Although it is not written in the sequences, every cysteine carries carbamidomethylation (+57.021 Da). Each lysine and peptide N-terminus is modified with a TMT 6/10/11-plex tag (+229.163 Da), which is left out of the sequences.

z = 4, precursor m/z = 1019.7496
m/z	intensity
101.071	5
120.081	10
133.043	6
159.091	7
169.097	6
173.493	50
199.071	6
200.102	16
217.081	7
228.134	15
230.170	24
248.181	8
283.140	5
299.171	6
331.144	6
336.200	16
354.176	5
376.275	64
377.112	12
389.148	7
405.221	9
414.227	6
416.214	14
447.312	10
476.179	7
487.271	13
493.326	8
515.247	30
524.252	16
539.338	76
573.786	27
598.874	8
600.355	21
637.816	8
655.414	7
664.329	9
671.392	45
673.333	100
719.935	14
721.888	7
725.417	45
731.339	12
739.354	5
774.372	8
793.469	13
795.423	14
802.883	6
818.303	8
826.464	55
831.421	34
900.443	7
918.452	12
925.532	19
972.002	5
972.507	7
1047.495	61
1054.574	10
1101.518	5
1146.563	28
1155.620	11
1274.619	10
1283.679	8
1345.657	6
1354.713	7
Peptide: EQLACSEVQAMAGASATLSCEVAQAQTEVTWYK, confident, 99%
Molecular formula: C168[13C]8H281N43[15N]2O59S3
Calculated mass: 4074.9742 Da
Bond coverage: 18 of 32
Protein: Obscurin (OBSCN, A0A8W4FKS7)
Location: 1466-1498
Organism: Sus scrofa
Precursor neutral mass: 4074.969 Da
Order not shown by the fragments: E1-Q2, M11-Q24
Fragment ions: {"immonium Q": 101.071, "immonium C(cam)": 133.043, "immonium W": 159.091, "int. SE-H2O": 199.071, "int. QA": 200.102, "int. SE": 217.081, "int. VQ": 228.134, "intact tag": 230.170, "int. VQA": 299.171, "int. QAM": 331.144, "y1": 376.275, "int. CSE": 377.112, "int. CEV": 389.148, "y4-NH3^2": 405.221, "int. CSEV": 476.179, "b2": 487.271, "y2": 539.338, "b3": 600.355, "b4": 671.392, "y3": 725.417, "y4": 826.464, "b5": 831.421, "b6-H2O": 900.443, "b6": 918.452, "y5": 925.532, "b7": 1047.495, "y6": 1054.574, "b8": 1146.563, "y7": 1155.620, "b9": 1274.619, "y8": 1283.679, "b10": 1345.657, "y9": 1354.713}

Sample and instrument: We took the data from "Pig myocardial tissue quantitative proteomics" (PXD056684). Source species: Sus scrofa domesticus. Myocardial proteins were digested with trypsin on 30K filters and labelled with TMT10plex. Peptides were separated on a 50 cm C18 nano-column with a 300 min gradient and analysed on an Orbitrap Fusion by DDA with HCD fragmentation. Experimental condition: strain: Large White; material: myocardial tissue. Cleavage enzyme: trypsin. The instrument in this experiment was Orbitrap Fusion; ions were fragmented by HCD.